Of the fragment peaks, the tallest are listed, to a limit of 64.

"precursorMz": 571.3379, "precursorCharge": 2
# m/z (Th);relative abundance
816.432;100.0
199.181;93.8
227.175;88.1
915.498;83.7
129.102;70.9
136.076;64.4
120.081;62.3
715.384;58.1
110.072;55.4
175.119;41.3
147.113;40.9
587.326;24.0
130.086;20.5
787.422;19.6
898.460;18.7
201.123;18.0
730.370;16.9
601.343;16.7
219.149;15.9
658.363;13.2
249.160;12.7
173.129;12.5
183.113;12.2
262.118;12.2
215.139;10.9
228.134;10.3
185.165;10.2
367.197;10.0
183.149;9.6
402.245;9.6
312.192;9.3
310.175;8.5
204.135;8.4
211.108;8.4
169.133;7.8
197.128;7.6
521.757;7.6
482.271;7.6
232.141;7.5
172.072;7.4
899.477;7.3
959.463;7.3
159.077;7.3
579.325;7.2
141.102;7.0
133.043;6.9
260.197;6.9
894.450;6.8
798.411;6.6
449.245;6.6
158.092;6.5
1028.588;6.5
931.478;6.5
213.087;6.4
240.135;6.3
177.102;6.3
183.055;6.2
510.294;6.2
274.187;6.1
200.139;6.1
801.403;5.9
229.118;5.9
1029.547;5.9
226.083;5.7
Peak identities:
- y1 +R, 175.12
- y2 +G, 232.14
- y4 +GI, 402.25
- y6 +GQ, 587.33
- y7 +A, 658.36
- y8 +G, 715.38
- y9 +T, 816.43
- y10 +V, 915.50
- y11 +L, 1028.59
- b2 +IL, 227.18
- y1-NH3, 158.09
- y10-H2O^2, 449.25
- a2, 199.18
- int(TG), 159.08
- int(VT-CO), 173.13
- int(VT-H2O), 183.11
- int(VT), 201.12
- int(GIG), 228.13
Interpretation: ILVTGAGQGIGR, 99%
PTMs: none; Chemical formula: C49H88N16O15; Calculated mass: 1140.6615 Da; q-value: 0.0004; Neutral mass: 1140.661 Da

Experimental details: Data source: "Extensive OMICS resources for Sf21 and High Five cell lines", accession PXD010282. The study's record names Spodoptera frugiperda and Trichoplusia ni. Conditions of this sample: strain: Sf21; material: cells; extract: tryptic peptides, high pH reversed-phase prefractionated; method: MaxQuant Andromeda peak list, HCD FTMS. The sample was digested using trypsin. Fragment m/z values are singly charged equivalents where a charge could be assigned, and as recorded otherwise.